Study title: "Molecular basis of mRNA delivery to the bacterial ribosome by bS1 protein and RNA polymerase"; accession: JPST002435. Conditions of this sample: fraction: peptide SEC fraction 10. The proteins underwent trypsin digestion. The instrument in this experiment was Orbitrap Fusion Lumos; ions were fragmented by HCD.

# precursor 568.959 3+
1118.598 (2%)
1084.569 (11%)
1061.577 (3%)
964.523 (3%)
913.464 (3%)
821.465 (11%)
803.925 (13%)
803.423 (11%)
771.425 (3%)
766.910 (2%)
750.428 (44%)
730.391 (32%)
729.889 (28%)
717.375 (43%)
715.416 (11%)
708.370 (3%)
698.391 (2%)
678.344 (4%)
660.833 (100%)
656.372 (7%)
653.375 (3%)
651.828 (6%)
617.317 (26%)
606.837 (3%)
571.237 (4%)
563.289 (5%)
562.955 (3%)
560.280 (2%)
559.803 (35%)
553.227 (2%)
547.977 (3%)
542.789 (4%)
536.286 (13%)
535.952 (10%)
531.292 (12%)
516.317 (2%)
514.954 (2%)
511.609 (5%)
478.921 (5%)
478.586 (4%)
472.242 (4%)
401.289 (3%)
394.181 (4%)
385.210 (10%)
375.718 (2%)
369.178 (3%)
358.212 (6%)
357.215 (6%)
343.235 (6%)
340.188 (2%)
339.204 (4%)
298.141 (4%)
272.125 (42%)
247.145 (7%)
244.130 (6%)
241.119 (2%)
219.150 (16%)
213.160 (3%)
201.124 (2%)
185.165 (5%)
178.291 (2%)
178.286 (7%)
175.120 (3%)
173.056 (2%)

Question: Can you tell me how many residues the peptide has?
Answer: Length: 16 residues.

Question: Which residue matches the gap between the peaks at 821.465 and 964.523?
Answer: They sit 143.058 apart, and that matches glutamate (E) with methylation (residue mass 143.058).

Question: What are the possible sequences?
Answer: GDVISDGPE(me)APHDILR (0.90)

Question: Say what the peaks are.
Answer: 173.056 b2; 175.120 y1; 185.165 internal-VI-CO; 201.124 internal-IS; 213.160 internal-VI; 241.119 internal-PE(me); 244.130 a3; 272.125 b3; 298.141 internal-GPE(me); 357.215 a4; 369.178 internal-GPE(me)A; 375.718 y6²⁺; 385.210 b4; 401.289 y3; 472.242 b5; 478.586 y13³⁺; 478.921 y13³⁺ 13C; 511.609 y14³⁺; 516.317 y4; 531.292 y9²⁺; 559.803 y10²⁺; 562.955 precursor-H2O³⁺; 563.289 precursor-NH3³⁺; 617.317 y11²⁺; 651.828 y12-H2O²⁺; 653.375 y5; 660.833 y12²⁺; 708.370 y13-H2O²⁺; 717.375 y13²⁺; 750.428 y6; 766.910 y14²⁺; 821.465 y7; 964.523 y8; 1061.577 y9; 1118.598 y10